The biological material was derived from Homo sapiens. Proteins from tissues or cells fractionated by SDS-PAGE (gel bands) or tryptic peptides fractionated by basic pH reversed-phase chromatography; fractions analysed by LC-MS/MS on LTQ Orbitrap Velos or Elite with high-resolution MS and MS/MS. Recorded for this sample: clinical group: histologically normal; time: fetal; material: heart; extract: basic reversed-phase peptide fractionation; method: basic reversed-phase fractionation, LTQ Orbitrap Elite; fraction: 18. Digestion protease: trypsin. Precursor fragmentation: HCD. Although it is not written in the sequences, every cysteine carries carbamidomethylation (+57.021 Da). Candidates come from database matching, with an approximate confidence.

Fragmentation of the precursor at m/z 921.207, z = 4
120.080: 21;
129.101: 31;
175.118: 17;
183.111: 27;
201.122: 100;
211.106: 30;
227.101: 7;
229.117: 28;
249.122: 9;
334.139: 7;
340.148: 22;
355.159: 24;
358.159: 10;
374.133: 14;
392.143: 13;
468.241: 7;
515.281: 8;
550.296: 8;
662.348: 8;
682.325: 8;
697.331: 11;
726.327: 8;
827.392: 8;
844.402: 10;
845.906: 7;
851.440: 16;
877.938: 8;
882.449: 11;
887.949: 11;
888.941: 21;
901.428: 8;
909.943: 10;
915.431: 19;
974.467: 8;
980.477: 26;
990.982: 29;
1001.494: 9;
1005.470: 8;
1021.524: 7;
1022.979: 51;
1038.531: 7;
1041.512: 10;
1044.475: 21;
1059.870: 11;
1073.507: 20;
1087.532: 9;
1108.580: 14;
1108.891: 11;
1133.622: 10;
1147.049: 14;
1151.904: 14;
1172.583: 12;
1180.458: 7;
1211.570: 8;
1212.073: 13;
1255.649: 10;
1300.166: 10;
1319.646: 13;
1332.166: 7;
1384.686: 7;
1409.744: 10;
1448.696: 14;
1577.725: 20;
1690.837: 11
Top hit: EVEFDASKIKIEFTPEQIEEFKEAFM[Oxidation]LFDR
Probability: 0.99
Also possible: nothing close
Modifications: oxidation on M26
Molecular formula: C169H253N37O53S
Theoretical neutral mass: 3680.7960 Da
Intensity explained: 81%
Protein: Myosin light chain 3 (MYL3, P08590)
Protein positions: 34-63
Precursor neutral mass: 3680.799 Da
Annotation: F immonium at 120.080 | y1 at 175.118 | a2 at 201.122 | b2-H2O at 211.106 | int PE at 227.101 | b2 at 229.117 | int FT at 249.122 | int FDA at 334.139 | b3-H2O at 340.148 | int PEQ at 355.159 | b3 at 358.159 | int EFD-H2O at 374.133 | int EFD at 392.143 | y4 at 550.296 | y16³⁺ at 682.325 | y5 at 697.331 | int PEQIEE at 726.327 | y6-NH3 at 827.392 | y6 at 844.402 | y13²⁺ at 845.906 | y7-CH4SO at 851.440 | y14-CH4SO²⁺ at 877.938 | y29⁴⁺ at 888.941 | y14-NH3²⁺ at 901.428 | y14²⁺ at 909.943 | y7 at 915.431 | y15²⁺ at 974.467 | y8-CH4SO at 980.477 | b9-H2O at 1001.494 | y25³⁺ at 1021.524 | y16²⁺ at 1022.979 | y17-CH4SO²⁺ at 1041.512 | y8 at 1044.475 | y26³⁺ at 1059.870 | y17²⁺ at 1073.507 | b19-H2O²⁺ at 1108.580 | y27³⁺ at 1108.891 | y18²⁺ at 1147.049 | y28³⁺ at 1151.904 | y9 at 1172.583 | y19²⁺ at 1211.570 | y19²⁺ isotope at 1212.073 | y10-CH4SO at 1255.649 | y21-CH4SO²⁺ at 1300.166 | y10 at 1319.646 | y21²⁺ at 1332.166 | y11-CH4SO at 1384.686 | y11 at 1448.696 | y12 at 1577.725 | y13 at 1690.837